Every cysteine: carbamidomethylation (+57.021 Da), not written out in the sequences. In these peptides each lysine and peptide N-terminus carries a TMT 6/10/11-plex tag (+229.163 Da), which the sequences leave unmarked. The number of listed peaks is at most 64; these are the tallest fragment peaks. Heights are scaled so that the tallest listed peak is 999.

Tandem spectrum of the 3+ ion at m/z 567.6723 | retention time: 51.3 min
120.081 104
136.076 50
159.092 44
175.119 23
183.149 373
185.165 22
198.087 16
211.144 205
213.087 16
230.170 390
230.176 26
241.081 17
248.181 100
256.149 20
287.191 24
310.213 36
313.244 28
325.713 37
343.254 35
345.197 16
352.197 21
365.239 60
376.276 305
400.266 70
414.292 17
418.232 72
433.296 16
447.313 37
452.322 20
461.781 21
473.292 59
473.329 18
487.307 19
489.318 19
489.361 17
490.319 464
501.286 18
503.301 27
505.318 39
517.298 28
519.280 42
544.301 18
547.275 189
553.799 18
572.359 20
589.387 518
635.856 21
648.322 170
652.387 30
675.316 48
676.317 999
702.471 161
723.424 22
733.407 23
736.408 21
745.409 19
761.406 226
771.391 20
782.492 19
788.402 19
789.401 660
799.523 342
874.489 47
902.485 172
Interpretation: GMEELIPLVNK [99%]
Molecular formula: C71[13C]8H135N15[15N]2O21S; Calculated monoisotopic mass: 1699.9948 Da; Protein: Dynamin-2 (Dnm2, P39052); Neutral mass: 1699.995 Da; Order not fixed by the main ion series: none
Matched peaks: 676.317: b4 | 789.401: b5 | 589.387: y3 | 490.319: y2 | 230.170: whole tag | 183.149: internal IP-28 | 799.523: y5 | 376.276: y1 | 761.406: a5 | 211.144: internal IP | 547.275: b3 | 902.485: b6 | 648.322: a4 | 702.471: y4 | 418.232: b2 | 400.266: y5(2+) | 473.292: y2-17 | 874.489: a6 | 519.280: a3 | 310.213: internal PLV | 287.191: b1 | 572.359: y3-17 | 771.391: b5-18 | 782.492: y5-17

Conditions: Sample source (organism): Rattus norvegicus. The proteins had been digested by trypsin. Instrument = Orbitrap Fusion; fragmentation = HCD.